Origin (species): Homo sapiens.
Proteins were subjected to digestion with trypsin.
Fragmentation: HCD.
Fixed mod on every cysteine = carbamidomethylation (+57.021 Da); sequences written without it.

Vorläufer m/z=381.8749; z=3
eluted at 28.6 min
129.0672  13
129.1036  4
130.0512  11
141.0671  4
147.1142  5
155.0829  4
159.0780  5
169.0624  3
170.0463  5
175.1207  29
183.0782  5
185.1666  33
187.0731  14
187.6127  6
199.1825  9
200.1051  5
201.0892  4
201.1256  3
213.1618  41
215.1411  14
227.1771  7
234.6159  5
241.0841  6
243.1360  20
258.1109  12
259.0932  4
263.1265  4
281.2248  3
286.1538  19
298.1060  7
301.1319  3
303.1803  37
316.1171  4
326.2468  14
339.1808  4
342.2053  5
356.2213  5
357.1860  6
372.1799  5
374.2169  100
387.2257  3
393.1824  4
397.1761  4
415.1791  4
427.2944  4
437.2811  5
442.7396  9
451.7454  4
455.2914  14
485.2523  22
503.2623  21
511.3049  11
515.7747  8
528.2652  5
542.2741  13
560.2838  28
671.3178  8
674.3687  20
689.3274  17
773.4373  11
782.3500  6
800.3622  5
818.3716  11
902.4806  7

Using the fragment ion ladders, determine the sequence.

With a charge of 3+, the precursor at m/z 381.8749 amounts to 1142.603 Da as a neutral molecule.

y series | from C-terminus | start H2O + H+ (19.018):
y1 175.1207: +156.1029 = R
y2 303.1803: +128.0596 = Q
y3 374.2169: +71.0366 = A
y4 503.2623: +129.0454 = E
y5 560.2838: +57.0215 = G
y6 689.3274: +129.0436 = E
y7 818.3716: +129.0442 = E
The gap from the last y ion to the whole peptide (MH+) is 325.24, which corresponds to a gap of unknown composition

The b-ion series, read from the N-terminus, with a start of 1.007 (one proton):
b2 213.1618: +212.1545 = tentatively L/I + V, order unknown
b3 326.2468: +113.0850 = L/I
b4 455.2914: +129.0446 = E

From these steps alone: [212.1545 Da]LEEGEAQR. L = Leu or Ile.

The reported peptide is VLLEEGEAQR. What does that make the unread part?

VL weighs 212.152, for the gap of 212.1545.
Its calculated mass is 1142.593 Da, and the precursor gives 1142.603.

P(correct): 99%
Annotation: 159.0780 [EG-28 internal] | 169.0624 [EG-18 internal] | 175.1207 [y(1)] | 183.0782 [EA-18 internal] | 185.1666 [a(2)] | 187.0731 [EG internal] | 187.6127 [y(3)^2] | 199.1825 [LL-28 internal] | 200.1051 [AQ internal] | 201.0892 [EA internal] | 213.1618 [b(2)] | 215.1411 [LE-28 internal] | 227.1771 [LL internal] | 241.0841 [EE-18 internal] | 243.1360 [LE internal] | 258.1109 [GEA internal] | 259.0932 [EE internal] | 286.1538 [y(2)-17] | 298.1060 [EEG-18 internal] | 303.1803 [y(2)] | 316.1171 [EEG internal] | 326.2468 [b(3)] | 356.2213 [LLE internal] | 372.1799 [LEE internal] | 374.2169 [y(3)] | 427.2944 [a(4)] | 437.2811 [b(4)-18] | 455.2914 [b(4)] | 485.2523 [y(4)-18] | 503.2623 [y(4)] | 542.2741 [y(5)-18] | 560.2838 [y(5)] | 671.3178 [y(6)-18] | 689.3274 [y(6)] | 800.3622 [y(7)-18] | 818.3716 [y(7)]